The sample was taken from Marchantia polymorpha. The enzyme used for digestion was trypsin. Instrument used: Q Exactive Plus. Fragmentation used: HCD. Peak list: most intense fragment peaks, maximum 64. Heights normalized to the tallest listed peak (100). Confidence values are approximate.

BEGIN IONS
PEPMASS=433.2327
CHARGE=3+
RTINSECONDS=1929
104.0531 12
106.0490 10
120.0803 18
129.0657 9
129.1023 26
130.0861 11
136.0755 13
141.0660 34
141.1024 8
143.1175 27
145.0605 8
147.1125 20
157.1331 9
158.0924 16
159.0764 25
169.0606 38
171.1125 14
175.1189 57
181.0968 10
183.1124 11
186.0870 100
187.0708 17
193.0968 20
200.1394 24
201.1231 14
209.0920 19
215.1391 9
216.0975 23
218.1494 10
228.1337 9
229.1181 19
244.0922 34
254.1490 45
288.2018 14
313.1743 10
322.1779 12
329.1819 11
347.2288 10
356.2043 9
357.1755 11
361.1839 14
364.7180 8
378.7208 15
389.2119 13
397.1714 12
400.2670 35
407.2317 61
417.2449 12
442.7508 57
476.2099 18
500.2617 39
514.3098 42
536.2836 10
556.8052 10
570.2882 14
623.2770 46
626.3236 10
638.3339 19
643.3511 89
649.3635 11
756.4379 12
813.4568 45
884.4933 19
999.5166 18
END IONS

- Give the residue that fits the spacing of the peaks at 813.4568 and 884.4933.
  A residue mass of 71.0371, that of alanine (A), matches the observed gap of 71.0365.

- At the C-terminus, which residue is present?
  R = arginine.

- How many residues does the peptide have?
  Its length is 12 residues.

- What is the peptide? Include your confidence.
    ANIDAGIENPKR - high, 99%

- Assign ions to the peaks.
  186.0870: b2 | 643.3511: y5 | 407.2317: y7^2 | 442.7508: y8^2 | 175.1189: y1 | 813.4568: y7 | 514.3098: y4 | 500.2617: y9^2 | 169.0606: b2-NH3 | 400.2670: y3 | 244.0922: EN internal | 143.1175: GI-CO internal | 159.0764: DA-CO internal | 200.1394: NI-CO internal | 216.0975: EN-CO internal | 229.1181: ID internal | 884.4933: y8 | 999.5166: y9 | 187.0708: DA internal | 158.0924: a2 | 378.7208: y6^2 | 201.1231: ID-CO internal | 171.1125: GI internal | 322.1779: y5^2 | 397.1714: b4-NH3 | 756.4379: y6 | 357.1755: IEN internal | 626.3236: y5-NH3 | 313.1743: y5-H2O^2 | 556.8052: y10^2 | 129.0657: AG internal | 228.1337: NI internal

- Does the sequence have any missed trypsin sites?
  It contains 1, located after K11.

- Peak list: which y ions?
  y1, y3, y4, y5, y6, y7, y8, y9 and y10.